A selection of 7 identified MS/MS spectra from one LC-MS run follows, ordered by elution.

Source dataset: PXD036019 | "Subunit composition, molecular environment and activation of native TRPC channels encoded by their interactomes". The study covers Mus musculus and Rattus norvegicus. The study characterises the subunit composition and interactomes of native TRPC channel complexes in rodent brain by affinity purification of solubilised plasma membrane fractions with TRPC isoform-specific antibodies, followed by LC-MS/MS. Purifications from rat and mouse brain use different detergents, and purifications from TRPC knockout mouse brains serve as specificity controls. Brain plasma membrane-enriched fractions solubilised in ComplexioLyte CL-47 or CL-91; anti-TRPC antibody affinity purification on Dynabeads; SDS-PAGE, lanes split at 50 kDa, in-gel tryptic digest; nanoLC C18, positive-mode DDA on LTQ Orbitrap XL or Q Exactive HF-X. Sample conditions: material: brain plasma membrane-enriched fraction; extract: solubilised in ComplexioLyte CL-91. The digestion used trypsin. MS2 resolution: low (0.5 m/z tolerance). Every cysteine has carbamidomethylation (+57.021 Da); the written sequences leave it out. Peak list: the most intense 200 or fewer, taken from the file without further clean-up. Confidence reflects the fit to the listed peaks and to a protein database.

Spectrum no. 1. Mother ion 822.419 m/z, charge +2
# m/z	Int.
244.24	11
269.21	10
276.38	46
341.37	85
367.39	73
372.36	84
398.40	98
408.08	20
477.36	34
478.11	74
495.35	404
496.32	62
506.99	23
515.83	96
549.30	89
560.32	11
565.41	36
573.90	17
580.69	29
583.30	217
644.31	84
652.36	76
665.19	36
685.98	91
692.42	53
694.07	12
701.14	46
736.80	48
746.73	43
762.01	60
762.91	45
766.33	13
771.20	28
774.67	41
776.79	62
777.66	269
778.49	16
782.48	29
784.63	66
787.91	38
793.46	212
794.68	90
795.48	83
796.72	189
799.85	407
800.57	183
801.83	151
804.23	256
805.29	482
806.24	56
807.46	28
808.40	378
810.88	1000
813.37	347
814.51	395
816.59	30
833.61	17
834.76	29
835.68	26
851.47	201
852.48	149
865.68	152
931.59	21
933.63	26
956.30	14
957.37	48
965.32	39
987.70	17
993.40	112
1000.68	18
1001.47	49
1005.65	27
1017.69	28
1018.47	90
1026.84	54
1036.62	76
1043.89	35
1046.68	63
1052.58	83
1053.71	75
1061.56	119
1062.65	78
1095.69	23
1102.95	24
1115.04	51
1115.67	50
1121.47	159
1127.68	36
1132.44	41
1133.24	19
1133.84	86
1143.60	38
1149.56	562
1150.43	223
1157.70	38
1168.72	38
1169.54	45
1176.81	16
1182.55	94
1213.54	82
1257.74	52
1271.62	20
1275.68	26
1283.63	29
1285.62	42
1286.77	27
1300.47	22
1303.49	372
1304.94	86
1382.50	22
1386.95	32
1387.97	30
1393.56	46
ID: RTPNNPGNPSNPGPPK
Confidence in the match: 0.90
Runners-up: none
Modified residues: none | Monoisotopic mass: 1642.8176 Da
Peaks accounted for: y2 = 244.24 | y3 = 341.37 | y4 = 398.40 | y5-18 = 477.36 | y5 = 495.35 | y5 iso1 = 496.32 | b5-18 = 565.41 | b5 = 583.30 | a6 = 652.36 | y8 = 793.46 | parent-18^2 = 813.37 | b8 = 851.47 | b10-17 = 1018.47 | y11 = 1061.56 | y11 iso1 = 1062.65 | b11 = 1149.56 | b11 iso1 = 1150.43 | y12-18 = 1157.70 | y13-18 = 1271.62 | a13 = 1275.68 | b13-18 = 1285.62 | b13-18 iso1 = 1286.77 | b13 = 1303.49

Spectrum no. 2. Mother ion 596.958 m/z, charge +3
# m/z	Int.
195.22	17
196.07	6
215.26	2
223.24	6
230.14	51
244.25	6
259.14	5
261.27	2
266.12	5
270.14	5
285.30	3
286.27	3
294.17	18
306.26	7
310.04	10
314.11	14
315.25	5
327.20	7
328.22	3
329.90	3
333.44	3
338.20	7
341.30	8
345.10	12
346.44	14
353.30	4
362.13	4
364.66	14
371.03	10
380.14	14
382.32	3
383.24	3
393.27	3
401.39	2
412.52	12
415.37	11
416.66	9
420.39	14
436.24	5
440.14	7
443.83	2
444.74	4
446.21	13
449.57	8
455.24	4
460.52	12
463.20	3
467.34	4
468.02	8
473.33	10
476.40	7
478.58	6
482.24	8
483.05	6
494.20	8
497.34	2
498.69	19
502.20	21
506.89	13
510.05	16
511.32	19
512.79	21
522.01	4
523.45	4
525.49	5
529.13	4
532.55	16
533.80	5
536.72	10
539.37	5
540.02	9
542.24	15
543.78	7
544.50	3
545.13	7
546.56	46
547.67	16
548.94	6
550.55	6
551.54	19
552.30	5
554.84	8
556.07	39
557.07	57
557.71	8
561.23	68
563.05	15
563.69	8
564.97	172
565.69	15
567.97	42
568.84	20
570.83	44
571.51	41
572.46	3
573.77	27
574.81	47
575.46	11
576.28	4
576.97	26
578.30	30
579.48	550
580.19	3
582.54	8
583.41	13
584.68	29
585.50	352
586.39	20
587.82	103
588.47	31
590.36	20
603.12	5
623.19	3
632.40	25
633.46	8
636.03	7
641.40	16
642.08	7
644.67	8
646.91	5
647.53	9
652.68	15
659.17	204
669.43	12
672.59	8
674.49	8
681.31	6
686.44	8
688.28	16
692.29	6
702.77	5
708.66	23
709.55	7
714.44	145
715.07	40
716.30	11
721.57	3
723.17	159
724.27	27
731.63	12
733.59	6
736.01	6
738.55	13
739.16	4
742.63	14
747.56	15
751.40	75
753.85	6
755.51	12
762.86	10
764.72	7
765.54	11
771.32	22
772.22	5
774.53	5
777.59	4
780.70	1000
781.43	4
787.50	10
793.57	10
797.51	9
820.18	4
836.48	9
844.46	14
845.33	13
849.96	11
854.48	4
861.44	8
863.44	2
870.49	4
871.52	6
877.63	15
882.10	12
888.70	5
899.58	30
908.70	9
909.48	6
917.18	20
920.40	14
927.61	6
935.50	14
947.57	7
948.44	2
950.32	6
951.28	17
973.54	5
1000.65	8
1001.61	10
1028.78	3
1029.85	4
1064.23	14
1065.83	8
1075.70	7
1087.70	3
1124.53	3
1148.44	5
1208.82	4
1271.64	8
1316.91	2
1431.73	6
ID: TQDQPAGSKEDSVTTPK
Confidence in the match: 0.99
Runners-up: none
Modified residues: none | Monoisotopic mass: 1787.8537 Da | From protein: Rho GTPase activating protein 23 (Arhgap23, F1M2D4) | Residues: 895-911
Peaks accounted for: b2 = 230.14 | b10-18^2 = 512.79 | y10^2 = 546.56 | y11^2 = 574.81 | b11^2 = 579.48 | y6 = 632.40 | y6 iso1 = 633.46 | y13^2 = 659.17 | y14^2 or b14^2 = 723.17 | y15-18^2 = 771.32 | y15^2 = 780.70

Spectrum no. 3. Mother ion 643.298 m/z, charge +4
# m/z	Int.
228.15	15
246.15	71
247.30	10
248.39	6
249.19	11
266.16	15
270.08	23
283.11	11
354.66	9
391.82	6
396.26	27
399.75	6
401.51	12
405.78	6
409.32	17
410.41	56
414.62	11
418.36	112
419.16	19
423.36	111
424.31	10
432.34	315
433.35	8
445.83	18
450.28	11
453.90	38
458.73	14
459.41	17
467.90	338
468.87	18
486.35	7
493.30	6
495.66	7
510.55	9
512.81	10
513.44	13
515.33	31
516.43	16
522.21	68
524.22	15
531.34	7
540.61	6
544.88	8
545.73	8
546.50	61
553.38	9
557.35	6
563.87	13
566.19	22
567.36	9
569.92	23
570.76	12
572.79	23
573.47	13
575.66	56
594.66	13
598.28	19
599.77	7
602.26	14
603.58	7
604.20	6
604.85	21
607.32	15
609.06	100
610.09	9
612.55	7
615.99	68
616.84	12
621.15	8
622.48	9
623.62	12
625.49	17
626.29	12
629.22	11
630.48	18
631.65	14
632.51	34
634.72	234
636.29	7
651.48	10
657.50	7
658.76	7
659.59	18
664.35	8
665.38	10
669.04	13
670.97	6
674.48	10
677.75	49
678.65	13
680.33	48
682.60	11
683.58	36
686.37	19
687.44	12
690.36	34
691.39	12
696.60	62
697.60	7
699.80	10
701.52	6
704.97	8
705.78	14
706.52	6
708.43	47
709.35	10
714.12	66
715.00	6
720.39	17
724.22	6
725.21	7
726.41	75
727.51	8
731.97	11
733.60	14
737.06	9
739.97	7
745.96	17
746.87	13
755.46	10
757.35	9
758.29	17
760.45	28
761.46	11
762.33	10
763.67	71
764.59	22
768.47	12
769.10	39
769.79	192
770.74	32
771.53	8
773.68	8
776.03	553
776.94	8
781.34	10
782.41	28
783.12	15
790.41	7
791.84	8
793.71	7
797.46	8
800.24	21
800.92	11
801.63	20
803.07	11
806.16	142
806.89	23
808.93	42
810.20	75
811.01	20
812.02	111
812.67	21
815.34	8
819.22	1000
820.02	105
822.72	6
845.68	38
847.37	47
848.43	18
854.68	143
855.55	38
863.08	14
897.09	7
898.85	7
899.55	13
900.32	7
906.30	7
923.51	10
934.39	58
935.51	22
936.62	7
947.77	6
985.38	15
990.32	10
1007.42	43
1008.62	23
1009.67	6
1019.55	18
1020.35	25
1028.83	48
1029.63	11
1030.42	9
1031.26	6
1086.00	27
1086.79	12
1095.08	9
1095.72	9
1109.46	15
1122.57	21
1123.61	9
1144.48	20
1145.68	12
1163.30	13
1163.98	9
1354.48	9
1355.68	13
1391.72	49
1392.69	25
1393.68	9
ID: HQEETTHAPGQPLHCSTGSPGDVK
Confidence in the match: 0.99
Runners-up: none
Modified residues: only the fixed ones | Monoisotopic mass: 2569.1616 Da
Peaks accounted for: y2 = 246.15 | y4 = 418.36 | b7-18^2 = 423.36 | b7^2 = 432.34 | b8^2 = 467.90 | y5 = 515.33 | b11^2 = 609.06 | b6-18 = 708.43 | b6-18 iso1 = 709.35 | b13^2 = 714.12 | b6 = 726.41 | b6 iso1 = 727.51 | y8 = 760.45 | y8 iso1 = 761.46 | b22^3 = 776.03 | b14^2 = 782.41 | y23-18^3 or y23-17^3 = 806.16 | y23^3 = 812.02 | y16^2 = 819.22 | y9 = 847.37 | y9 iso1 = 848.43 | y17^2 = 854.68 | b8 = 934.39 | b8 iso1 = 935.51 | y10 = 1007.42 | y11 = 1144.48 | y11 iso1 = 1145.68

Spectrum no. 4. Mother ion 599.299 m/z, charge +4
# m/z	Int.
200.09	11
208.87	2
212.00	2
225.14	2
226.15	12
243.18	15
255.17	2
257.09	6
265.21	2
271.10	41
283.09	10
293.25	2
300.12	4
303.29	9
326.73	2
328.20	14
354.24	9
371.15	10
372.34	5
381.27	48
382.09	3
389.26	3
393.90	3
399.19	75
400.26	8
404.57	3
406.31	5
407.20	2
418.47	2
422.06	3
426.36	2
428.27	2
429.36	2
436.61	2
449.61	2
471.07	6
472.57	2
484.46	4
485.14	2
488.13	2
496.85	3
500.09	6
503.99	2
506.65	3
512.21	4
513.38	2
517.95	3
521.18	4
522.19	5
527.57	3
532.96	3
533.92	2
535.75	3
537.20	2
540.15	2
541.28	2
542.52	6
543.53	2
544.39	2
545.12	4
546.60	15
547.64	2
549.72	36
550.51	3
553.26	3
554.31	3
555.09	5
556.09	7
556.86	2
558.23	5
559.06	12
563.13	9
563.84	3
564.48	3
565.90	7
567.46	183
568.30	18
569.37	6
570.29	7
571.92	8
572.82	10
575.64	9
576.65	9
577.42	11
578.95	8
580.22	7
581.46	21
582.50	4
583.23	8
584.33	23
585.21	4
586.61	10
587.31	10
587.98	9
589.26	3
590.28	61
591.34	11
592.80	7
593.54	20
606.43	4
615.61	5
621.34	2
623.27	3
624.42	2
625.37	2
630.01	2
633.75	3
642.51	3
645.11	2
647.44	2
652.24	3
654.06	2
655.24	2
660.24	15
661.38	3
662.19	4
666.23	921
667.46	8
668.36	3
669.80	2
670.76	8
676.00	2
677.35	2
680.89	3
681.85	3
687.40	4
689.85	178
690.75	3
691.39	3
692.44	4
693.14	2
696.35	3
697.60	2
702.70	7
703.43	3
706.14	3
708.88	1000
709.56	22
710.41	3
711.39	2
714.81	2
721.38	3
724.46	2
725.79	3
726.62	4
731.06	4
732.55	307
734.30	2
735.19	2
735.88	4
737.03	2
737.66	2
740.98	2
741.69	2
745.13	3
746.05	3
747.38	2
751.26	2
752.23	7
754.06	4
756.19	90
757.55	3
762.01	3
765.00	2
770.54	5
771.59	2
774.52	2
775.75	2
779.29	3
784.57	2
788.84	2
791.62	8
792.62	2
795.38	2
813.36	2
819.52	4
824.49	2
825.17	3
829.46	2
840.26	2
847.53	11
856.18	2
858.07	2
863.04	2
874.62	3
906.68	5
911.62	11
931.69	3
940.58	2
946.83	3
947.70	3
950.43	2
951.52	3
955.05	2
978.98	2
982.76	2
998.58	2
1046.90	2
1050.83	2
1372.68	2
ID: GAAAGAPSSSGAHGVSGVVSGGSAPDKR
Confidence in the match: 0.90
Runners-up: none
Modified residues: none | Monoisotopic mass: 2393.1684 Da | From protein: Potassium channel tetramerization domain containing 8 (Kctd8, A0ABK0LAW4) | Residues: 181-208
Peaks accounted for: b4 = 271.10 | b6-18 = 381.27 | b6-18 iso1 = 382.09 | b6 = 399.19 | b6 iso1 = 400.26 | b15^2 = 590.28 | y22^3 = 666.23 | y23^3 = 689.85 | y24^3 = 708.88 | y25^3 = 732.55 | y26^3 = 756.19

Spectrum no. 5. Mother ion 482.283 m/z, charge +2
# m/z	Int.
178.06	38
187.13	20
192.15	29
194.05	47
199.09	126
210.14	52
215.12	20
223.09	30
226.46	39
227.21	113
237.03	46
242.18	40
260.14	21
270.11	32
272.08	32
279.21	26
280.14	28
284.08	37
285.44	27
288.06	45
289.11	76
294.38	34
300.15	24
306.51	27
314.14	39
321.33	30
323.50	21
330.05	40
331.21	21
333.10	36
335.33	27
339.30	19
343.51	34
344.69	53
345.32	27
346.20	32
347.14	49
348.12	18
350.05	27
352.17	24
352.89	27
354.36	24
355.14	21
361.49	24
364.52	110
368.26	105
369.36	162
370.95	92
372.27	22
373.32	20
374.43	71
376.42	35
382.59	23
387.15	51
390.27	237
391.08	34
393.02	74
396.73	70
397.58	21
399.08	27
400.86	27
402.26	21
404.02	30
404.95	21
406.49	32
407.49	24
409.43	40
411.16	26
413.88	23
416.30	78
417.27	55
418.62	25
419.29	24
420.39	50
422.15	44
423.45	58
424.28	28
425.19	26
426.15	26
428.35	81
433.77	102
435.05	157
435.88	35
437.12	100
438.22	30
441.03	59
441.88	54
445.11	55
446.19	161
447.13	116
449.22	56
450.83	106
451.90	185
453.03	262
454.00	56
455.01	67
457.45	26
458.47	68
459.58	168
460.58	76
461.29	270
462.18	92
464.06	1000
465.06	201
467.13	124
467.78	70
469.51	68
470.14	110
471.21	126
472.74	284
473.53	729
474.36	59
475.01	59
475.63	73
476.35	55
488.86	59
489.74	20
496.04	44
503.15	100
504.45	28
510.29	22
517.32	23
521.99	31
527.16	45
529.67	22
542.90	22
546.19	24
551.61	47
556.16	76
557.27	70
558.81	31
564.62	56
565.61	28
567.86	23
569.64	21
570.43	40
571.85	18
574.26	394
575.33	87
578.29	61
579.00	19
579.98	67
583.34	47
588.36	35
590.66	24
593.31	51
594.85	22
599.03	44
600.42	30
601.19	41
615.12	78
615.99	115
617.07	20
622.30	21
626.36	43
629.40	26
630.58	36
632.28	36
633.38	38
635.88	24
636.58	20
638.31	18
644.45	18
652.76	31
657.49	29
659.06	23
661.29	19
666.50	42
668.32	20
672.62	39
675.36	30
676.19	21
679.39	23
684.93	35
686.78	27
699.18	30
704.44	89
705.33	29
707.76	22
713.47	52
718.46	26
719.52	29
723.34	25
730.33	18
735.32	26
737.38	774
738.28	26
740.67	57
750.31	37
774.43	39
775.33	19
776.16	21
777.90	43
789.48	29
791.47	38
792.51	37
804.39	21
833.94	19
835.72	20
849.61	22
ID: LIYLATNR
Confidence in the match: 0.90
Runners-up: none
Modified residues: none | Monoisotopic mass: 962.5549 Da | From protein: Immunoglobulin kappa variable like 7 (Igkvl7, F1M3Y4) | Residues: 47-54
Peaks accounted for: b2 = 227.21 | y6^2 = 369.36 | y3 or b3 = 390.27 | y4 = 461.29 | y4 iso1 = 462.18 | parent-18^2 = 473.53 | y5 = 574.26 | y5 iso1 = 575.33 | y6 = 737.38 | y6 iso1 = 738.28 | b7 = 789.48

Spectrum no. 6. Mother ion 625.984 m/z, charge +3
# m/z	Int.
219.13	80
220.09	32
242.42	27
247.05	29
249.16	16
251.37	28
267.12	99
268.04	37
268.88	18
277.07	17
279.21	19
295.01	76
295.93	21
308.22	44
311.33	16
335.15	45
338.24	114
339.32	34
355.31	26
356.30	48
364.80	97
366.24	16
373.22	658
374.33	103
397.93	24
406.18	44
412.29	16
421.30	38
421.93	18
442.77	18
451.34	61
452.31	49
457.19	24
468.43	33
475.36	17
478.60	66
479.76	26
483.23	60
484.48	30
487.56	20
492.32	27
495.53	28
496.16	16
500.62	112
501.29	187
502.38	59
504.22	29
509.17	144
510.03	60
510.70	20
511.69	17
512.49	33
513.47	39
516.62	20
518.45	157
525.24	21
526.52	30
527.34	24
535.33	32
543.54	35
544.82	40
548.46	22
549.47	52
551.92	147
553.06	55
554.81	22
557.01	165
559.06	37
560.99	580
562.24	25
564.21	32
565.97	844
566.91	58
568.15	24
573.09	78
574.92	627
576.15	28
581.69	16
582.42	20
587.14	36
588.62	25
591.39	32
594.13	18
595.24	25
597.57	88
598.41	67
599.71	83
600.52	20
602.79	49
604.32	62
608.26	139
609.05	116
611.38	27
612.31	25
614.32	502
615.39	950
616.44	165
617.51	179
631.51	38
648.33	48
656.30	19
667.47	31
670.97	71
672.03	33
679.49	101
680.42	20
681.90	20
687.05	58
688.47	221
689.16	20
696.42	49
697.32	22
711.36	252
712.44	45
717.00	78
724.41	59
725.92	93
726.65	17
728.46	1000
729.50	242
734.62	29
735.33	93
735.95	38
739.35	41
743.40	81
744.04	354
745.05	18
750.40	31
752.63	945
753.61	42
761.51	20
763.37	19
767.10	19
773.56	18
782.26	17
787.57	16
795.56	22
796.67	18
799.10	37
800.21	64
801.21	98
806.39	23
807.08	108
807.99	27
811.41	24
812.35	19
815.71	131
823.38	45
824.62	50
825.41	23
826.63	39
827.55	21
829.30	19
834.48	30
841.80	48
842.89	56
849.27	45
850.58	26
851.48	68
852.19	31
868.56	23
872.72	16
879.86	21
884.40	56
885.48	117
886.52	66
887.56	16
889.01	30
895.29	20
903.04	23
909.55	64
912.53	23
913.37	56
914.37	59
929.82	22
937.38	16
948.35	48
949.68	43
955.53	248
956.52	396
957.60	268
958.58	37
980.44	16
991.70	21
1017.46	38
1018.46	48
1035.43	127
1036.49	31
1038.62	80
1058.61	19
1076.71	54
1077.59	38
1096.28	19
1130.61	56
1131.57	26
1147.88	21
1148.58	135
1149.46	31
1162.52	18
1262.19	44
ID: VFESHSFNSILNQPTR
Confidence in the match: 0.99
Runners-up: none
Modified residues: none | Monoisotopic mass: 1874.9275 Da
Peaks accounted for: a2 = 219.13 | y6^2 = 364.80 | y3 = 373.22 | y3 iso1 = 374.33 | y4 = 501.29 | y4 iso1 = 502.38 | b9^2 = 518.45 | b10-18^2 = 565.97 | b10^2 = 574.92 | y5 = 615.39 | y5 iso1 = 616.44 | b12-18^2 = 679.49 | b12^2 = 688.47 | y6-17 = 711.36 | y6-17 iso1 = 712.44 | y6 = 728.46 | y6 iso1 = 729.50 | b13-18^2 = 743.40 | b13^2 = 752.63 | b14^2 = 801.21 | y14^2 = 815.71 | b7 = 834.48 | b9 = 1035.43 | b9 iso1 = 1036.49 | b10 = 1148.58 | b10 iso1 = 1149.46

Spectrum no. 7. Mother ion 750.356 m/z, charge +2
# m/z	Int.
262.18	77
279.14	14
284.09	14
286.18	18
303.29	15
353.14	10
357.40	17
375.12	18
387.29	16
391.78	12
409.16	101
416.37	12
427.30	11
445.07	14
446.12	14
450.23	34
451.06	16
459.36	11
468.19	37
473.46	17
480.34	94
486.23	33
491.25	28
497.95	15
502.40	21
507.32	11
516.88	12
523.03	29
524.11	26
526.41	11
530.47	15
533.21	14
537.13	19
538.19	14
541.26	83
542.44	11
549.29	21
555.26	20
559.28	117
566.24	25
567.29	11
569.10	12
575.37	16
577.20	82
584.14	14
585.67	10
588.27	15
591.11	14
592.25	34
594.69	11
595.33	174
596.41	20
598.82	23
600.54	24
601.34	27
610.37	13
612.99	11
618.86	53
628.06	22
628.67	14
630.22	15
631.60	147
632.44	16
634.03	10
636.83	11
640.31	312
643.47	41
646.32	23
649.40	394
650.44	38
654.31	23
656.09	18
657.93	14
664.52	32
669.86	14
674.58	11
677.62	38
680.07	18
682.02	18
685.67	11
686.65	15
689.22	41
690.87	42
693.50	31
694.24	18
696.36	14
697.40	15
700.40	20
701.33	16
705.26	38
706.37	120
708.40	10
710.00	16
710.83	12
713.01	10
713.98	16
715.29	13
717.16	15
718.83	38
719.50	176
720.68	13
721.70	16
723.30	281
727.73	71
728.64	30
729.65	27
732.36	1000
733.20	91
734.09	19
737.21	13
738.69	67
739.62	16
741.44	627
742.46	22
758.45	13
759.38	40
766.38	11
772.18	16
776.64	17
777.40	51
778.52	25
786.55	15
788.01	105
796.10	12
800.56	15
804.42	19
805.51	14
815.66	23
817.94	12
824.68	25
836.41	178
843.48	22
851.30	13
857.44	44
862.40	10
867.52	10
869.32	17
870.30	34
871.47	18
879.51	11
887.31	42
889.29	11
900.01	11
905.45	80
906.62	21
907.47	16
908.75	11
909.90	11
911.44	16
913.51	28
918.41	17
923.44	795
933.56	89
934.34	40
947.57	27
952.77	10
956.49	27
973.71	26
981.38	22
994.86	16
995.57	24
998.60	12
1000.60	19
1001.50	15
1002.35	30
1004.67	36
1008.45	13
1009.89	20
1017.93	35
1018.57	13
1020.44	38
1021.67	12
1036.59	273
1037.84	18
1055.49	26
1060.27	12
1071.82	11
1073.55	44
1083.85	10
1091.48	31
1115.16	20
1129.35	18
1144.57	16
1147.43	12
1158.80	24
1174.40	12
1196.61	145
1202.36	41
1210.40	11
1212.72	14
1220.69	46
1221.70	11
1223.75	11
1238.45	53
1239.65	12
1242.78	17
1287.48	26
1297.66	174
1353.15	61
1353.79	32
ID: TTTCISLQDAFDK
Confidence in the match: 0.99
Runners-up: none
Modified residues: only the fixed ones | Monoisotopic mass: 1498.6974 Da | From protein: WD repeat-containing protein 7 (Wdr7, Q9ERH3) | Residues: 373-385
Peaks accounted for: y2 = 262.18 | y3 = 409.16 | y4 = 480.34 | a5 = 549.29 | b5-18 = 559.28 | b5 = 577.20 | y5 = 595.33 | y5 iso1 = 596.41 | y10^2 = 598.82 | y11-18^2 = 640.31 | b6-18 = 646.32 | y11^2 = 649.40 | y6-18 = 705.26 | y6-17 = 706.37 | y6 = 723.30 | parent-18^2 = 741.44 | b7-18 = 759.38 | b7 = 777.40 | b7 iso1 = 778.52 | y7 = 836.41 | y8 = 923.44 | b9 = 1020.44 | y9 = 1036.59 | b10-18 = 1073.55 | b10 = 1091.48 | y10 = 1196.61 | y11 = 1297.66